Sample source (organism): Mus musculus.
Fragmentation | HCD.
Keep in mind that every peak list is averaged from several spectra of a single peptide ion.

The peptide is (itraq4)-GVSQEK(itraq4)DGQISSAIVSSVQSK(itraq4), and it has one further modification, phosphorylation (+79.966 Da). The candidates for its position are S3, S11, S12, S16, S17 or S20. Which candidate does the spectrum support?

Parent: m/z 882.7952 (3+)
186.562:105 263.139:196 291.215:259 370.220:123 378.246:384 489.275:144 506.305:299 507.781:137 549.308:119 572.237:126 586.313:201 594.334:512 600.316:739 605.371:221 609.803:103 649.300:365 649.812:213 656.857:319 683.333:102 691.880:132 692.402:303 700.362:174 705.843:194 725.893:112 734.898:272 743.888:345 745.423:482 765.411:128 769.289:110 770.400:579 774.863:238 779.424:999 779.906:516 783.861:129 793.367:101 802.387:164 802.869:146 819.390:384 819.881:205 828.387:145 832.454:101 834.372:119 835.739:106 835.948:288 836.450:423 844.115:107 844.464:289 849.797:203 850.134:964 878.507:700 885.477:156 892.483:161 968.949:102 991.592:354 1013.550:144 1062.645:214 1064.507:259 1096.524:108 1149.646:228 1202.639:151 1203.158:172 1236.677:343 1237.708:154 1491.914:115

The answer is S3, corresponding to (itraq4)-GVS(ph)QEK(itraq4)DGQISSAIVSSVQSK(itraq4). When tested against b9^2 at 649.300, b10^2 at 705.843 and y11 at 1236.677, the placement at S3 holds and the placement at S11 does not. The ions b9^2 at 649.300, y10 at 1149.646 and y11 at 1236.677 fit S3 and not S12. S3 accounts for b9^2 at 649.300, y7 at 878.507 and y8 at 991.592, which S16 cannot do.

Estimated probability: 99%
Fragment assignments: 291.22 y1, 378.25 y2, 506.31 y3, 605.37 y4, 692.40 y5, 779.42 y6, 878.51 y7, 991.59 y8, 1062.65 y9, 1149.65 y10, 1236.68 y11, 649.30 b9^2, 705.84 b10^2, 828.39 b13^2, 489.28 y3-NH3, 370.22 b3-H3PO4, 507.78 b7-H3PO4^2, 600.32 b9-H3PO4^2, 656.86 b10-H3PO4^2, 700.36 b11-H3PO4^2, 743.89 b12-H3PO4^2, 783.86 b12-H2O^2, 819.39 b13-H2O^2, 819.88 b13-NH3^2, 835.95 b14-H3PO4^2, 885.48 b15-H3PO4^2, 968.95 b16-H2O^2, 850.13 precursor-H3PO4^3, 649.81 b9^2 13C, 836.45 b14-H3PO4^2 13C